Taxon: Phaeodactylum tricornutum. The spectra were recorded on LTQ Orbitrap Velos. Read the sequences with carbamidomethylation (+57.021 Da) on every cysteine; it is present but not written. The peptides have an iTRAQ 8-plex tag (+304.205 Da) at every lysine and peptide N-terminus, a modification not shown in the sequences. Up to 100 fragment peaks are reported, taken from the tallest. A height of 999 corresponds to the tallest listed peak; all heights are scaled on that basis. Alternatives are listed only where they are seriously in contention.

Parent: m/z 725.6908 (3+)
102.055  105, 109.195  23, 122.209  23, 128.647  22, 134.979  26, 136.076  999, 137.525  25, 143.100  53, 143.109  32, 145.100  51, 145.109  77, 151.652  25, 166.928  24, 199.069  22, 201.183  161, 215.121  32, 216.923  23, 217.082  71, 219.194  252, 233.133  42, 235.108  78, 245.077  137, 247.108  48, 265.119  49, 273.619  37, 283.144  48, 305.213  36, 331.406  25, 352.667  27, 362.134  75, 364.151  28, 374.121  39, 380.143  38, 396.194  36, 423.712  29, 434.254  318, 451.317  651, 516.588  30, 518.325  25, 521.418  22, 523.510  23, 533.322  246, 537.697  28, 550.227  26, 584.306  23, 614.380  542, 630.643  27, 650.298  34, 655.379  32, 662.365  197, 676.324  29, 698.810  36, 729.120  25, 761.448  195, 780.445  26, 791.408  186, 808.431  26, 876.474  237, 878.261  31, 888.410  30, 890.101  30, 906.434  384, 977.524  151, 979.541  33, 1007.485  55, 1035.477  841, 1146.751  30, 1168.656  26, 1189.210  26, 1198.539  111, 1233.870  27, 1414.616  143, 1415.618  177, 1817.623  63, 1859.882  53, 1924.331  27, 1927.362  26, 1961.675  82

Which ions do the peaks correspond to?
451.32 [y1 +K] | 614.38 [y2 +Y] | 761.45 [y3 +F] | 876.47 [y4 +D] | 977.52 [y5 +T] | 434.25 [b1 +E] | 533.32 [b2 +V] | 662.37 [b3 +E] | 791.41 [b4 +E] | 906.43 [b5 +D] | 1035.48 [b6 +E] | 1198.54 [b7 +Y] | 1414.62 [b9 +TD] | 1007.49 [a6] | 199.07 [internal-TD-H2O] | 217.08 [internal-TD] | 245.08 [internal-ED] | 247.11 [internal-YT-H2O] | 265.12 [internal-YT] | 362.13 [internal-YTD-H2O] | 364.15 [internal-TDF] | 374.12 [internal-EED] | 380.14 [internal-YTD] | 102.06 [immonium E] | 136.08 [immonium Y] | 305.21 [cleaved tag] | 1415.62 [b9 13C]

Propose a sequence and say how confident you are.
EVEEDEYTDFYK, probability 99%

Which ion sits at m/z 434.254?
Identity of m/z 434.254: b1 - the first residue (E), charge 1+.

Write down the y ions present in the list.
y1, y2, y3, y4 and y5.

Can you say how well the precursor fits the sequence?
Calculated m/z: 725.6912; error: -0.5 ppm.